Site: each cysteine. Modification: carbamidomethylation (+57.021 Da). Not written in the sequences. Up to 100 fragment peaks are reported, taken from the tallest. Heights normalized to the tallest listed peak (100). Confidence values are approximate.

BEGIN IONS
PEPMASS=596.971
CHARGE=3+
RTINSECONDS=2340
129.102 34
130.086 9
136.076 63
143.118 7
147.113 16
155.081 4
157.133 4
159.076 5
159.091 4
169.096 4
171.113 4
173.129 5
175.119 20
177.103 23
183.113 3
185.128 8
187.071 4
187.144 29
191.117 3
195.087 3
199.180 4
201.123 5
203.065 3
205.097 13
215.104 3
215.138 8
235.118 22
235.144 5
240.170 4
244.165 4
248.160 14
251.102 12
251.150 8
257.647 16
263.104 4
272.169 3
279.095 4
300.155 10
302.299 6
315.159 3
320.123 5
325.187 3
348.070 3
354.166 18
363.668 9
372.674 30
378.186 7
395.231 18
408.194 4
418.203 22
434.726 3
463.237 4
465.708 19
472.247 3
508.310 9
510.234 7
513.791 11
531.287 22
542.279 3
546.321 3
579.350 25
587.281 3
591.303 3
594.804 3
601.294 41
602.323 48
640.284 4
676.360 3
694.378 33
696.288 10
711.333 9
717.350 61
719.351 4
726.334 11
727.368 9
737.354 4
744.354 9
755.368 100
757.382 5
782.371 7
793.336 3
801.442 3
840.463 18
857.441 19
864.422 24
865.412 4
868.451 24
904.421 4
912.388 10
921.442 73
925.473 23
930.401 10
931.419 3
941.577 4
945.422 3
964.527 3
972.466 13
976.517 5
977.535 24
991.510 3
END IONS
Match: VRESEPGIGFDALNER, 90%
Monoisotopic mass: 1787.8802 Da; Intensity explained: 41%; Bond coverage: 10 of 15; Neutral mass: 1787.891 Da; Residues whose order the peaks leave open: V1-S4, P6-G7, N14-E15
Marked peaks:
175.119 → y1
300.155 → internal-DAL
320.123 → internal-GFD
325.187 → internal-PGIG
378.186 → b7²⁺
418.203 → y3
434.726 → b8²⁺
463.237 → b9²⁺
472.247 → b4
531.287 → y4
587.281 → internal-PGIGFD
594.804 → y11²⁺
601.294 → b5
602.323 → y5
717.350 → y6
727.368 → a7
737.354 → b7-H2O
755.368 → b7
864.422 → y7
868.451 → b8
904.421 → y8-NH3
921.442 → y8
925.473 → b9

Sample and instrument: Peptides were generated by digestion with trypsin.